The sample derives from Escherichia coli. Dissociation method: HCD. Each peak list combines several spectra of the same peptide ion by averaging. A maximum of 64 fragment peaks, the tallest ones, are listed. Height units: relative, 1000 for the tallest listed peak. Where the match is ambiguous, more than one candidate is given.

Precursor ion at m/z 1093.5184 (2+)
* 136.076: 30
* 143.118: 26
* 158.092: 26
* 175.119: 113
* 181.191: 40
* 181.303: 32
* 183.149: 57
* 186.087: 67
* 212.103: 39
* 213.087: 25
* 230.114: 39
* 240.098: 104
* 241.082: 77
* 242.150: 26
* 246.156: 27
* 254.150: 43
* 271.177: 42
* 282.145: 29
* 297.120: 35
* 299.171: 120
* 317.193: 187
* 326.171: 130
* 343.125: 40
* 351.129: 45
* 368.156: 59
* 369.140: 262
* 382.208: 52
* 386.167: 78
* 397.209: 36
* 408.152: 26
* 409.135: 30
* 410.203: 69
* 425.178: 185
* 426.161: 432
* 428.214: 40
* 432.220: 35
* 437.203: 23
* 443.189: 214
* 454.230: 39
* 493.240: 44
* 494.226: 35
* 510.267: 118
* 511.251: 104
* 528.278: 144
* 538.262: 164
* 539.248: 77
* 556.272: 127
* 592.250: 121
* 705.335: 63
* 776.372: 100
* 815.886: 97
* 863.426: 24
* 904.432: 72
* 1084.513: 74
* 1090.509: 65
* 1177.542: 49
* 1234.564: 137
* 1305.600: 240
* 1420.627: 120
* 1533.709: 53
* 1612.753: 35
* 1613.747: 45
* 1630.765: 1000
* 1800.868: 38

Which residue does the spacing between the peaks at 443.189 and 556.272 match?
Delta = 113.083; match: leucine or isoleucine (L/I) (residue mass 113.084).

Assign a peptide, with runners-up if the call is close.
QEQGIPLDAGSWQAIC(cam)DAAR (very high)

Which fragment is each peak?
- y1, 175.119
- y2, 246.156
- y3, 317.193
- y4, 432.220
- y5, 592.250
- y6, 705.335
- y7, 776.372
- y8, 904.432
- y9, 1090.509
- y10, 1177.542
- y11, 1234.564
- y12, 1305.600
- y13, 1420.627
- y14, 1533.709
- y15, 1630.765
- y15²⁺, 815.886
- y17, 1800.868
- b3, 386.167
- b4, 443.189
- b5, 556.272
- y1-NH3, 158.092
- y15-H2O, 1612.753
- y15-NH3, 1613.747
- b2-H2O, 240.098
- b2-NH3, 241.082
- b3-H2O, 368.156
- b3-NH3, 369.140
- b4-H2O, 425.178
- b4-NH3, 426.161
- b5-H2O, 538.262
- b5-NH3, 539.248
- b8-H2O, 863.426
- a2, 230.114
- a5, 528.278
- parent-H2O²⁺, 1084.513
- internal-QG, 186.087
- internal-QGI, 299.171
- internal-PLD, 326.171
- internal-PLDA, 397.209
- internal-EQGI, 428.214
- internal-PLDAG, 454.230

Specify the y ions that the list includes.
y1, y2, y3, y4, y5, y6, y7, y8, y9, y10, y11, y12, y13, y14, y15 and y17.